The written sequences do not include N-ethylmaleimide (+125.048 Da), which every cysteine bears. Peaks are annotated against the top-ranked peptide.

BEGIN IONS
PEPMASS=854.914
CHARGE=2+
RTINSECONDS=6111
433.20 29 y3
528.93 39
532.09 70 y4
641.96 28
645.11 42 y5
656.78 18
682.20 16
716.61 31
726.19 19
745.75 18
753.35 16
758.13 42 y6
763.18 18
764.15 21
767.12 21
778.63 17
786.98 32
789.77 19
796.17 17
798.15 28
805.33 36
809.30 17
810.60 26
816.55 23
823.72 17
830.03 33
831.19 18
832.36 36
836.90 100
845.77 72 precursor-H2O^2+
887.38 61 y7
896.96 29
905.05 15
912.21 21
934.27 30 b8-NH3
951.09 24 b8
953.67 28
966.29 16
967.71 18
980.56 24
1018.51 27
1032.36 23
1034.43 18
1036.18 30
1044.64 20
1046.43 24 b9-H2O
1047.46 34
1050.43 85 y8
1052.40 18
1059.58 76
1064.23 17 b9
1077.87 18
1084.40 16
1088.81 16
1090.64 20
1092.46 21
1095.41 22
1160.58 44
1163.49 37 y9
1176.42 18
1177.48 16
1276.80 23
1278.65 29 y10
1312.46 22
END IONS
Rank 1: QGNMDLYELIVEER, 0.99
Formula: C73H117N19O26S | Monoisotopic mass: 1707.8138 Da | Bonds covered: 8 of 13 | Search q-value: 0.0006 | Residues whose order the peaks leave open: Q1-M4, E12-R14

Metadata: Cleavage enzyme: trypsin. For these measurements the instrument was Orbitrap Fusion Lumos and fragmentation was done by CID. MS2 resolution: low (0.5 m/z tolerance).